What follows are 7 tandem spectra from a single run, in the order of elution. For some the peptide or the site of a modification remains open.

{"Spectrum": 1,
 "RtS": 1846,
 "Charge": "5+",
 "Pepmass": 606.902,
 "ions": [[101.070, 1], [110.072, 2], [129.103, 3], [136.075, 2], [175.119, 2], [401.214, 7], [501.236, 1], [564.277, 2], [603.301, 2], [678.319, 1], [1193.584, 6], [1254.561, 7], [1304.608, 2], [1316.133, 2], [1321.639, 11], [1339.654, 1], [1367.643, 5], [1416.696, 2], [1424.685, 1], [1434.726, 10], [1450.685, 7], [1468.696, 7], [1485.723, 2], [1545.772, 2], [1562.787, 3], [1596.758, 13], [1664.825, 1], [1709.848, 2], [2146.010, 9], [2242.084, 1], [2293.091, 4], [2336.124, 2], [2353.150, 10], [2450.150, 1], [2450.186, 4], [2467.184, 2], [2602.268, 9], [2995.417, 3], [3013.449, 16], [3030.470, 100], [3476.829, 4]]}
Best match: SGERLC(+57.02)HREEITQLQC(+57.02)RAKNYPER
Confidence in the match: 90%
Modified residues: carbamidomethylation on C6 and carbamidomethylation on C16; Elemental formula: C124H204N44O41S2; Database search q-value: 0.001
Fragment assignments: imm Q at 101.070, imm H at 110.072, imm Y at 136.075, y1+ at 175.119, y3+ at 401.214, y4+ at 564.277, precursor-H2O^5 at 603.301, y5+ at 678.319, y9+ at 1193.584, b10+ at 1254.561, y10-NH3+ at 1304.608, y10+ at 1321.639, a11+ at 1339.654, b11+ at 1367.643, y11-H2O+ at 1416.696, y11+ at 1434.726, b12-H2O+ at 1450.685, b12+ at 1468.696, y12-NH3+ at 1545.772, y12+ at 1562.787, b13+ at 1596.758, b14+ at 1709.848, b19-NH3+ at 2336.124, b19+ at 2353.150, b20-NH3+ at 2450.186, b20+ at 2467.184, precursor+ at 3030.470

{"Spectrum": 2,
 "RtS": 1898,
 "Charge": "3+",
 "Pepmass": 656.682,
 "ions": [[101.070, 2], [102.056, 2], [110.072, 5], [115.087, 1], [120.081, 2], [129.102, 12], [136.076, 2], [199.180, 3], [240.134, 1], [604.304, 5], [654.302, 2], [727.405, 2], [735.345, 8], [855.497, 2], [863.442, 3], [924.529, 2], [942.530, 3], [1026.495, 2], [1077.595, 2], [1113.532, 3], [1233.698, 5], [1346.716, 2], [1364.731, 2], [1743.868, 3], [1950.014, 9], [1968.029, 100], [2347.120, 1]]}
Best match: (+42.01)-SIRVTQKSYKMSTSGPR
Confidence in the match: 90%
Modified residues: acetylation on the N-terminus; Elemental formula: C83H142N26O27S; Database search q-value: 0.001; Source protein: Keratin, type II cytoskeletal 8 (Krt8, P11679); Location: 2-18
Fragment assignments: imm Q at 101.070, a1+ at 102.056, imm Y at 136.076, y6+ at 604.304, b6+ at 727.405, y7+ at 735.345, b7+ at 855.497, y8+ at 863.442, b8-H2O+ at 924.529, b8+ at 942.530, y9+ at 1026.495, y10+ at 1113.532, b10+ at 1233.698, b11-H2O+ at 1346.716, b11+ at 1364.731, precursor+ at 1968.029

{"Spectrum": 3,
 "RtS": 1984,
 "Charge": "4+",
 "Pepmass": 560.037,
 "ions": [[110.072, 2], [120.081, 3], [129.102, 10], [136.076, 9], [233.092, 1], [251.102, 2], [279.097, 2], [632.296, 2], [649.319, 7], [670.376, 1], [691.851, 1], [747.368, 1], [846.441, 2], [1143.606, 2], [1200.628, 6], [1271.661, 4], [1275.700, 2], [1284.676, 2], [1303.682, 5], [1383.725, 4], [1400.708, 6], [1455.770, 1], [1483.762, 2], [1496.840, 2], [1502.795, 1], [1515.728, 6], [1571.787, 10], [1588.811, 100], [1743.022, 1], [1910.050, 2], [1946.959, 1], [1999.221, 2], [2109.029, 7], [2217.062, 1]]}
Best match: KYLEDPRYPRYPRPHYS
Confidence in the match: 60%
Fragment assignments: imm H at 110.072, imm Y at 136.076, y2-H2O+ at 251.102, b5-NH3+ at 632.296, b5+ at 649.319, int. PRYPR at 670.376, y12-NH3+ at 1571.787, y12+ at 1588.811, y16+ at 2109.029

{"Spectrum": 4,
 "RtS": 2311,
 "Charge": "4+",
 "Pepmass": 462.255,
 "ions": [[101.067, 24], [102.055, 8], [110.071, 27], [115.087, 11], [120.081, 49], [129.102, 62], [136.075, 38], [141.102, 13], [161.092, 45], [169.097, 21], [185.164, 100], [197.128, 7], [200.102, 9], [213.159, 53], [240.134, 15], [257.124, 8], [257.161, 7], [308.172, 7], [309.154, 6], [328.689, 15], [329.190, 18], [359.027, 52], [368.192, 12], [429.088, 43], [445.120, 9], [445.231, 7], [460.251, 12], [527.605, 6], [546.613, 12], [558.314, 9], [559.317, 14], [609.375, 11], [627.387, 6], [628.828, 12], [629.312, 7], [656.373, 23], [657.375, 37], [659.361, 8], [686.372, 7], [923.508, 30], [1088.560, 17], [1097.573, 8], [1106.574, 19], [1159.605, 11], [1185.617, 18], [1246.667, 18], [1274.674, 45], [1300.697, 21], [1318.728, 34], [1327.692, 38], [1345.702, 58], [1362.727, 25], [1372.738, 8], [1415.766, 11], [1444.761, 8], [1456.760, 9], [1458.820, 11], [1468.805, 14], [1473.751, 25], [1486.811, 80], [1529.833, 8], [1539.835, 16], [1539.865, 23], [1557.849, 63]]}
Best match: IVLGHHLGKDFTPAAQAA
Confidence in the match: 90%
Modified residues: none; Elemental formula: C84H132N24O23; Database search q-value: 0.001
Fragment assignments: imm H at 110.071, imm F at 120.081, y2+ at 161.092, a2+ at 185.164, b2+ at 213.159, int. PAA at 240.134, int. LGH at 308.172, b6++ at 329.190, int. PAAQ at 368.192, int. LGHH at 445.231, b6+ at 657.375, b12-H2O+ at 1300.697, b12+ at 1318.728, b13+ at 1415.766, a14+ at 1458.820, b14-H2O+ at 1468.805, b14+ at 1486.811, b15-H2O+ at 1539.835, b15+ at 1557.849

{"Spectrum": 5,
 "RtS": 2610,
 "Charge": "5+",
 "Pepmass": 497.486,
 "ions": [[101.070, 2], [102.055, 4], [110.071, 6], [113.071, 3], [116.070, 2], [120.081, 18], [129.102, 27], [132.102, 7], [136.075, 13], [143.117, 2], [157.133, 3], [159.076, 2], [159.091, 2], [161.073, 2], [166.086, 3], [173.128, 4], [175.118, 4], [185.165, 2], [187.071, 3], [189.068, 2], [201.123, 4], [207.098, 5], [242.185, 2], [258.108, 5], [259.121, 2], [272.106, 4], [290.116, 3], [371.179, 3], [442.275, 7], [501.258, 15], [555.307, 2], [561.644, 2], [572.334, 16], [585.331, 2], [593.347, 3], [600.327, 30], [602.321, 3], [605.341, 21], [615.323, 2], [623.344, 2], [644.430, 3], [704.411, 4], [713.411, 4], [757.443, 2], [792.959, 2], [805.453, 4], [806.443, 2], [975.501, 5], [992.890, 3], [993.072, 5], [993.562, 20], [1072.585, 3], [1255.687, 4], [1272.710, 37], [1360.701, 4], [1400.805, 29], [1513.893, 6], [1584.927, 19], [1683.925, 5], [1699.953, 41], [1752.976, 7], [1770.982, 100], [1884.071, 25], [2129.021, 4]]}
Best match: VRMNVLADALKSINNAEKRGKR
Confidence in the match: 99%
Modified residues: none; Elemental formula: C104H187N37O31S; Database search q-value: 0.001; Source protein: Small ribosomal subunit protein uS8 (Rps15a, P62245); Location: 2-23
Fragment assignments: imm E at 102.055, b2-NH3++ at 120.081, int. AD-CO at 159.076, int. SI-CO at 173.128, y1+ at 175.118, int. AD at 187.071, int. SI at 201.123, int. LK at 242.185, int. ADA at 258.108, b4+ at 501.258, a5+ at 572.334, y10++ at 593.347, b5+ at 600.327, y5+ at 644.430, b6+ at 713.411, y13++ at 757.443, y14++ at 792.959, y9+ at 1072.585, y11-NH3+ at 1255.687, y11+ at 1272.710, y12+ at 1400.805, y13+ at 1513.893, y14+ at 1584.927, y15+ at 1699.953, y16-H2O+ at 1752.976, y16+ at 1770.982, y17+ at 1884.071

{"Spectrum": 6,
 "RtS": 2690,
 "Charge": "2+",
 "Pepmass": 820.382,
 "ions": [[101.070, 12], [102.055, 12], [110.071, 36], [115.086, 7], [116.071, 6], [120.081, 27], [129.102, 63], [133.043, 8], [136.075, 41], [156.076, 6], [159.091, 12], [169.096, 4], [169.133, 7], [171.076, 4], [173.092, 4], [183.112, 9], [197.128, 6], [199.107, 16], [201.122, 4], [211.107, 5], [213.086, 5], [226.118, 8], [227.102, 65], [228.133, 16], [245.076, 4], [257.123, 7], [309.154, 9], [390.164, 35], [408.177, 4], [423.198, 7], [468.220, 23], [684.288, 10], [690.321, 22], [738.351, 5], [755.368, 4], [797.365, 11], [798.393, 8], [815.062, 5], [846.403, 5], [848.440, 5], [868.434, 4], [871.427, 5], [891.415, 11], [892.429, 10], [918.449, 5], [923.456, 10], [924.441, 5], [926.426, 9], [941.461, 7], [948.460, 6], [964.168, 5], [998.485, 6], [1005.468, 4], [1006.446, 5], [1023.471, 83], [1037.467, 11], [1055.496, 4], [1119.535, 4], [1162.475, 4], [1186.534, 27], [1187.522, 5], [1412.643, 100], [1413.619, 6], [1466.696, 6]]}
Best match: LNPEYPELSEPTHN
Confidence in the match: 99%
Modified residues: none; Elemental formula: C72H106N18O26; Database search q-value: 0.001; Source protein: Calponin-1 (Cnn1, Q08091); Location: 274-287
Fragment assignments: imm E at 102.055, imm H at 110.071, imm Y at 136.075, int. LS-H2O at 183.112, int. PT at 199.107, int. LS at 201.122, b2-NH3+ at 211.107, int. PE at 227.102, b2+ at 228.133, int. PEY at 390.164, y4+ at 468.220, y6+ at 684.288, y7+ at 797.365, y8+ at 926.426, y9-H2O+ at 1005.468, y9-NH3+ at 1006.446, y9+ at 1023.471, y10+ at 1186.534, y12+ at 1412.643

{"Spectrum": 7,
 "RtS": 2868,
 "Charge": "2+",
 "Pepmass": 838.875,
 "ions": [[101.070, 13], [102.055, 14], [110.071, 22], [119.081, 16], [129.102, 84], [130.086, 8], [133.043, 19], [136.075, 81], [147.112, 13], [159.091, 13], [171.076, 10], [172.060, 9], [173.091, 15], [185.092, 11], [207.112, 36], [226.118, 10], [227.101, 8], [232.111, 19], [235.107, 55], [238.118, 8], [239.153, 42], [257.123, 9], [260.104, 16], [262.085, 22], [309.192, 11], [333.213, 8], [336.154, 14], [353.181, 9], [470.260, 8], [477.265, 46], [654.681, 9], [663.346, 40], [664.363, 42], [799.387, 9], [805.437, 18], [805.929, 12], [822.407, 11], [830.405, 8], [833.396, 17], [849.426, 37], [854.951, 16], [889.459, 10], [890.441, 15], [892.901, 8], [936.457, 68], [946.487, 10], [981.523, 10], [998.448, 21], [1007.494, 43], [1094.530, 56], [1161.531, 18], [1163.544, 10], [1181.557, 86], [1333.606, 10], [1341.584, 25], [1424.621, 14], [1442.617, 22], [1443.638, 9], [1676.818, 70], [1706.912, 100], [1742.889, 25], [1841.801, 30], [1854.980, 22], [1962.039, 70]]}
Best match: YATC(+57.02)SSASWWGSSVK
Confidence in the match: 99%
Modified residues: carbamidomethylation on C4; Elemental formula: C74H105N19O24S; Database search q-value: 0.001; Source protein: Chymotrypsin-like elastase family member 2A (Cela2a, P05208); Location: 185-199
Fragment assignments: y1-H2O+ at 129.102, y1-NH3+ at 130.086, imm C(cam) at 133.043, imm Y at 136.075, y1+ at 147.112, imm W at 159.091, int. AT at 173.091, a2+ at 207.112, b2+ at 235.107, int. TC(+57.02) at 262.085, y3+ at 333.213, b3+ at 336.154, y5+ at 477.265, y6+ at 663.346, y7+ at 849.426, y8+ at 936.457, y9+ at 1007.494, y10+ at 1094.530, y11-H2O+ at 1163.544, y11+ at 1181.557, y12+ at 1341.584, y13-H2O+ at 1424.621, y13+ at 1442.617

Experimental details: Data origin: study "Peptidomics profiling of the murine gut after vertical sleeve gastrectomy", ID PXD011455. The sample material stems from Mus musculus. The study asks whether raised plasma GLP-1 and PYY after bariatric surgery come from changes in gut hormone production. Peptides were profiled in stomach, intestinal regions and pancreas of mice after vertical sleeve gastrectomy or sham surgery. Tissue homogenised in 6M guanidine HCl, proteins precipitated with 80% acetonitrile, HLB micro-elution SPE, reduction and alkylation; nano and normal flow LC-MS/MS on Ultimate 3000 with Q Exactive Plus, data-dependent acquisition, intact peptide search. Sample conditions: extract: 80% acetonitrile supernatant, HLB solid phase extraction, reduced and alkylated peptides. No protease was added before measurement.